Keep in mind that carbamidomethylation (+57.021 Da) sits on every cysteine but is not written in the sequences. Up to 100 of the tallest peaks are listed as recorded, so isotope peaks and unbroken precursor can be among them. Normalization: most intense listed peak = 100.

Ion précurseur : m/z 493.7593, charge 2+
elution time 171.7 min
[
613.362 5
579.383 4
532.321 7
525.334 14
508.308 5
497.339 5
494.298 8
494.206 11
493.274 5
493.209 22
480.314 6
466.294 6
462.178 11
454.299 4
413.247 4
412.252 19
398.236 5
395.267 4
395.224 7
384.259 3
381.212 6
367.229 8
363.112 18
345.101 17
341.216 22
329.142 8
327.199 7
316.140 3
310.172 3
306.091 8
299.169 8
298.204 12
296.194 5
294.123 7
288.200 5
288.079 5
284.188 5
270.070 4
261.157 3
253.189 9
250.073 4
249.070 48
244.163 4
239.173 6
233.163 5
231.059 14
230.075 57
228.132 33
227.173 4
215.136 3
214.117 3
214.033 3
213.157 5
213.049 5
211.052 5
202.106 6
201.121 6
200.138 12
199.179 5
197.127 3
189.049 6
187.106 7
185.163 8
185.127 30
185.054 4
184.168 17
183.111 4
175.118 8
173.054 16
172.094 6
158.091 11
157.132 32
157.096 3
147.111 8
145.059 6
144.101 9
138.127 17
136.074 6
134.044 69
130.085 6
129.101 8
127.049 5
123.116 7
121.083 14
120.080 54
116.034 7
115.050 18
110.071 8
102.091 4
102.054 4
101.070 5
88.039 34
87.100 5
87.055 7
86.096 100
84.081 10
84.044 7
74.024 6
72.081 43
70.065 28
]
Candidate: ALLNLVGGDD, probability 0.99
Mods: none; Formula: C42H71N11O16; Theoretical neutral mass: 985.5080 Da; Mass error: -4.0 ppm; Intensity explained: 51%; Bonds covered: 7 of 9; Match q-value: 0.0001; From protein: Annexin (anxa2b, A8E5G1); Organism: Danio rerio; Order not fixed by the main ion series: A1-L2, L3-N4
Ion assignments: 134.044 y1, 249.070 y2, 306.091 y3, 363.112 y4, 462.178 y5, 185.127 b2, 412.252 b4, 525.334 b5, 116.034 y1-H2O, 231.059 y2-H2O, 288.079 y3-H2O, 345.101 y4-H2O, 395.224 b4-NH3, 508.308 b5-NH3, 157.132 a2, 384.259 a4, 497.339 a5, 214.117 VGG internal, 230.075 GGD internal, 327.199 NLV internal, 329.142 VGGD internal, 341.216 LLN internal, 454.299 LLNL internal, 72.081 immonium V, 86.096 immonium L/I, 87.055 immonium N, 88.039 immonium D, 87.100 immonium L/I 13C, 250.073 y2 13C

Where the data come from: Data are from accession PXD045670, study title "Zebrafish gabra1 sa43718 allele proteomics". The sample was obtained from Danio rerio. Recorded for this sample: material: whole brain homogenate. enzyme=trypsin. Tandem mass spectra were obtained on Q Exactive.